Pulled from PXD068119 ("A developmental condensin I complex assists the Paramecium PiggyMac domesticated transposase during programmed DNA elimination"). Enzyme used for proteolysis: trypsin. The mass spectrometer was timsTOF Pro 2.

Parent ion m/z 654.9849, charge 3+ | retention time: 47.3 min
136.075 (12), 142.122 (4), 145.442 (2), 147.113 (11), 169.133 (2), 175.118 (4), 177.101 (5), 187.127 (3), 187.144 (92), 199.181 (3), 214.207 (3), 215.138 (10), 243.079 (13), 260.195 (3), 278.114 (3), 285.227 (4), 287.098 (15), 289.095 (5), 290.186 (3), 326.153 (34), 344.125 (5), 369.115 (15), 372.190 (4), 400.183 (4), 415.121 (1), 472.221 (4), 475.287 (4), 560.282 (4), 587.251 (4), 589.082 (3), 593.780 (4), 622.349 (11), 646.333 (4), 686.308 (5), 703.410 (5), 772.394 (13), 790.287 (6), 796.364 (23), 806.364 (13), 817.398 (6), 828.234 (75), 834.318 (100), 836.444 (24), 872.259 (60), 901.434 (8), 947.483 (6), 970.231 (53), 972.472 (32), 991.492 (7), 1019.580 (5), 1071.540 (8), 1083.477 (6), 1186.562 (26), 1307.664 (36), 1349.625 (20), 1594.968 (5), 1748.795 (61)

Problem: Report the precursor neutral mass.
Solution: The neutral mass is 1961.933 Da, from (m/z − 1.00728) × 3.

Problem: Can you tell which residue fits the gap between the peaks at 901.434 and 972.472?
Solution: The separation is 71.038, consistent with alanine (A) at residue mass 71.037.

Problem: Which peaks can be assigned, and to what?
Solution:
136.08	imm(Y)
175.12	y1
187.14	a2
215.14	b2
287.10	internal DGN
372.19	internal KEN
400.18	internal IDGN
593.78	y10++
772.39	y6
817.40	y14++
901.43	y7
972.47	y8
1071.54	y9
1186.56	y10
1349.63	y11
1748.80	y15

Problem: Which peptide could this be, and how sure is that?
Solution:
#1 TIDGNLYDVAEKENPER, 0.99